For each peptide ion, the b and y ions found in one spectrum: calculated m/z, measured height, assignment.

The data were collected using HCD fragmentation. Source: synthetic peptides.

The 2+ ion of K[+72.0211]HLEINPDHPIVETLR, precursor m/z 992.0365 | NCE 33
```
  175.119=17 (y1)
  288.203=2 (y2)
  338.182=100 (b2)
  389.251=9 (y3)
  451.266=40 (b3)
  518.293=7 (y4)
  580.309=39 (b4)
  588.822=5 (y10^2+)
  617.362=5 (y5)
  693.393=25 (b5)
  730.446=2 (y6)
  807.436=20 (b6)
  823.449=10 (y14^2+)
  827.499=38 (y7)
  891.979=12 (y15^2+)
  964.557=74 (y8)
  1019.516=7 (b8)
  1079.584=6 (y9)
  1156.575=9 (b9)
  1176.637=68 (y10)
  1290.680=46 (y11)
  1403.764=29 (y12)
  1465.780=2 (b12)
  1532.807=21 (y13)
  1594.822=3 (b13)
  1645.891=26 (y14)
```

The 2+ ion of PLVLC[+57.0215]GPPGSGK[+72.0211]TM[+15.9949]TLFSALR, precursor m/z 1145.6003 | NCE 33
```
  175.119=13 (y1)
  211.144=100 (b2)
  288.203=7 (y2)
  310.213=99 (b3)
  359.240=8 (y3)
  423.297=17 (b4)
  446.272=18 (y4)
  593.341=17 (y5)
  640.349=9 (b6)
  668.850=7 (b13^2+)
  706.425=7 (y6)
  777.403=7 (y14^2+)
  825.930=28 (y15^2+)
  854.440=5 (y16^2+)
  1312.693=12 (y11)
  1399.725=10 (y12)
  1456.746=9 (y13)
  1553.799=21 (y14)
  1650.852=17 (y15)
  1707.873=18 (y16)
```

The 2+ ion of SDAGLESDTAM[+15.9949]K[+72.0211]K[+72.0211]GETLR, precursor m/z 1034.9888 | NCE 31
```
  175.119=43 (y1)
  203.066=13 (b2)
  274.103=28 (b3)
  288.203=8 (y2)
  331.125=86 (b4)
  389.251=53 (y3)
  444.209=31 (b5)
  518.293=8 (y4)
  573.251=45 (b6)
  575.315=100 (y5)
  647.837=5 (y10^2+)
  660.284=8 (b7)
  748.867=7 (y12^2+)
  775.310=8 (b8)
  775.431=56 (y6)
  813.388=7 (y13^2+)
  869.930=5 (y14^2+)
  876.358=10 (b9)
  898.441=8 (y15^2+)
  947.395=36 (b10)
  975.547=44 (y7)
  1122.582=37 (y8)
  1193.620=41 (y9)
  1294.547=4 (b12)
  1294.667=10 (y10)
  1409.694=31 (y11)
  1496.726=67 (y12)
  1625.769=41 (y13)
  1680.727=2 (b15)
```

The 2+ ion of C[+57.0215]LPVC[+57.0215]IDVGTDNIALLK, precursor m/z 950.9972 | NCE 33
```
  147.113=24 (y1)
  260.197=24 (y2)
  274.122=77 (b2)
  371.175=28 (b3)
  373.281=19 (y3)
  444.318=43 (y4)
  470.243=33 (b4)
  557.402=8 (y5)
  630.274=7 (b5)
  671.445=27 (y6)
  716.379=2 (y13^2+)
  743.358=2 (b6)
  786.472=10 (y7)
  814.440=18 (y15^2+)
  887.520=18 (y8)
  944.541=100 (y9)
  957.453=8 (b8)
  1043.609=49 (y10)
  1158.636=96 (y11)
  1271.721=42 (y12)
  1431.751=68 (y13)
  1530.820=10 (y14)
  1627.872=32 (y15)
```